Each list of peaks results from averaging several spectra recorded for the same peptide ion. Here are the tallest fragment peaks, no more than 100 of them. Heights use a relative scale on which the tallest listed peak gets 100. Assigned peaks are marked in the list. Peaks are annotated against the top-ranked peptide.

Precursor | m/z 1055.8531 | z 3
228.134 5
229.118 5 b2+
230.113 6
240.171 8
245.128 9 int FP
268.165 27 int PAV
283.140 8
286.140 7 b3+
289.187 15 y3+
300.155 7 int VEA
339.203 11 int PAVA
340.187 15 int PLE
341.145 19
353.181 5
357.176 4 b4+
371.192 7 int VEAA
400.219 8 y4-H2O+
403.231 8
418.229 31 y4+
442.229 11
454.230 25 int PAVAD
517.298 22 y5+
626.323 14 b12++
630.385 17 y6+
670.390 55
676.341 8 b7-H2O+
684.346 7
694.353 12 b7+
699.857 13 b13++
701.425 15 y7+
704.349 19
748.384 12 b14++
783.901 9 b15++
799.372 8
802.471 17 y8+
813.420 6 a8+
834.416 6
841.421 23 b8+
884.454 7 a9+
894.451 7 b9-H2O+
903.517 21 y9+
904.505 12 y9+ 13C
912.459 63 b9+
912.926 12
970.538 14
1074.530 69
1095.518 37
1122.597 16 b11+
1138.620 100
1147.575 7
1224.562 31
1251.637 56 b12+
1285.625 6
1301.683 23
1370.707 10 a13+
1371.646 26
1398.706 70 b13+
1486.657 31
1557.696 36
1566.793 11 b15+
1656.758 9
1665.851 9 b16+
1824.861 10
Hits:
  LDGASLHFAPLEFPAVADFEC(+31.99)TTALVEAAK (secure, 99%)
Matched intensity: 52% | Bonds covered: 19 of 29 | Protein: Uridine phosphorylase (udp, P12758) | Protein positions: 116-145 | Taxon: Escherichia coli | Residues whose order the peaks leave open: L1-D2, S5-H7, P10-L11, A17-C21, A28-K30

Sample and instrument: Sample: Escherichia coli. The fragments were produced by HCD.